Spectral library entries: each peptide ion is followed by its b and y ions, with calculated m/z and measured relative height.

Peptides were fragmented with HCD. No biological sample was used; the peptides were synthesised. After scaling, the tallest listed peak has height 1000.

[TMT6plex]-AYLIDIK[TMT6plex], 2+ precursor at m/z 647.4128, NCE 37
* 301.207, 345 b(1)
* 376.276, 310 y(1)
* 464.271, 310 b(2)
* 489.360, 1000 y(2)
* 577.355, 379 b(3)
* 604.387, 241 y(3)
* 690.439, 138 b(4)
* 717.471, 172 y(4)
* 805.466, 621 b(5)
* 830.555, 103 y(5)
* 918.550, 207 b(6)
* 993.618, 103 y(6)

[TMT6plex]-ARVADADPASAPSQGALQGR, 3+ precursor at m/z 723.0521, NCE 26
* 371.724, 100 b(5)^2
* 457.246, 170 y(9)^2
* 464.756, 1000 b(7)^2
* 492.765, 40 y(10)^2
* 513.282, 20 b(8)^2
* 548.801, 90 b(9)^2
* 592.317, 80 b(10)^2
* 601.342, 30 y(6)
* 620.326, 40 y(13)^2
* 627.836, 260 b(11)^2
* 676.362, 10 b(12)^2
* 719.878, 10 b(13)^2
* 729.400, 10 y(7)
* 783.907, 20 b(14)^2
* 816.432, 20 y(8)
* 847.937, 10 b(16)^2
* 913.485, 170 y(9)
* 928.505, 30 b(7)
* 984.522, 20 y(10)
* 1071.554, 20 y(11)
* 1239.644, 160 y(13)
* 1254.664, 20 b(11)

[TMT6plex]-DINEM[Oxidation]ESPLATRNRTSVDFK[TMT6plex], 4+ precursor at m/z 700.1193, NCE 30
* 345.197, 250 b(1)
* 376.276, 125 y(1)
* 523.344, 625 y(2)
* 572.324, 125 b(3)
* 578.667, 250 y(13)^3
* 607.678, 1000 y(14)^3
* 701.367, 250 b(4)
* 759.044, 250 b(18)^3

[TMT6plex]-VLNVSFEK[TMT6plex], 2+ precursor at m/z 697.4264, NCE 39
* 329.239, 1000 b(1)
* 376.276, 520 y(1)
* 442.323, 420 b(2)
* 505.318, 230 y(2)
* 556.366, 570 b(3)
* 652.387, 180 y(3)
* 655.434, 240 b(4)
* 739.419, 420 y(4)
* 742.466, 160 b(5)
* 838.487, 120 y(5)
* 889.534, 40 b(6)
* 952.530, 160 y(6)
* 1018.577, 60 b(7)
* 1065.614, 180 y(7)

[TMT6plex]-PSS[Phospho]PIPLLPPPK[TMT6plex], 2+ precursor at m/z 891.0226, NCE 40
* 376.276, 370 y(1)
* 414.255, 90 b(2)
* 473.328, 390 y(2)
* 552.373, 20 y(8)^2
* 570.381, 580 y(3)
* 581.253, 10 b(3)
* 667.434, 1000 y(4)
* 780.518, 40 y(5)
* 791.390, 120 b(5)
* 990.655, 40 y(7)
* 1001.527, 30 b(7)
* 1114.611, 20 b(8)

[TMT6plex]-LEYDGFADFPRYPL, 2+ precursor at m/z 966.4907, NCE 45
* 229.155, 1000 y(2)
* 343.254, 870 b(1)
* 392.218, 190 y(3)
* 472.297, 930 b(2)
* 548.319, 100 y(4)
* 635.360, 160 b(3)
* 645.372, 260 y(5)
* 750.387, 600 b(4)
* 792.440, 590 y(6)
* 807.409, 480 b(5)
* 907.467, 20 y(7)
* 954.477, 180 b(6)
* 978.504, 20 y(8)
* 1025.514, 60 b(7)
* 1140.541, 320 b(8)
* 1182.594, 110 y(10)
* 1287.609, 20 b(9)

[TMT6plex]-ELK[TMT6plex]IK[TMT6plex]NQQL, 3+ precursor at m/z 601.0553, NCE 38
* 132.102, 114 y(1)
* 260.160, 171 y(2)
* 359.213, 1000 b(1)
* 388.219, 57 y(3)
* 415.281, 685 b(3)^2
* 471.823, 314 b(4)^2
* 502.262, 57 y(4)
* 650.452, 257 b(5)^2
* 665.435, 314 y(7)^2
* 707.473, 371 b(6)^2
* 721.977, 628 y(8)^2
* 771.503, 286 b(7)^2
* 829.555, 171 b(3)
* 835.532, 57 b(8)^2
* 859.520, 371 y(5)
* 942.639, 57 b(4)
* 972.604, 200 y(6)

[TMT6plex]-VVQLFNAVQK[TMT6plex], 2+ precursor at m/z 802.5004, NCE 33
* 329.239, 1000 b(1)
* 376.276, 560 y(1)
* 428.307, 730 b(2)
* 504.334, 620 y(2)
* 556.366, 770 b(3)
* 588.851, 10 y(8)^2
* 603.403, 310 y(3)
* 669.450, 550 b(4)
* 674.440, 280 y(4)
* 788.483, 480 y(5)
* 816.518, 300 b(5)
* 930.561, 220 b(6)
* 935.551, 510 y(6)
* 1001.598, 270 b(7)
* 1048.635, 330 y(7)
* 1100.667, 220 b(8)
* 1176.694, 300 y(8)
* 1228.725, 90 b(9)
* 1275.762, 330 y(9)

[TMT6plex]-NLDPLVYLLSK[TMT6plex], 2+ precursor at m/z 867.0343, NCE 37
* 344.213, 220 b(1)
* 376.276, 120 y(1)
* 457.297, 130 b(2)
* 463.308, 210 y(2)
* 572.324, 1000 b(3)
* 576.392, 160 y(3)
* 669.377, 40 b(4)
* 689.476, 120 y(4)
* 782.461, 130 b(5)
* 852.539, 220 y(5)
* 881.529, 160 b(6)
* 951.608, 80 y(6)
* 1044.593, 100 b(7)
* 1064.692, 20 y(7)
* 1157.677, 70 b(8)
* 1161.745, 390 y(8)
* 1270.761, 30 b(9)
* 1276.771, 50 y(9)
* 1357.793, 10 b(10)
* 1389.855, 20 y(10)

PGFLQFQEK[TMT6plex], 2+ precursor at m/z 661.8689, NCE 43
* 155.081, 1000 b(2)
* 302.150, 750 b(3)
* 376.276, 490 y(1)
* 415.234, 80 b(4)
* 505.318, 300 y(2)
* 543.293, 20 b(5)
* 633.377, 230 y(3)
* 780.445, 240 y(4)
* 908.504, 70 y(5)
* 1021.588, 20 y(6)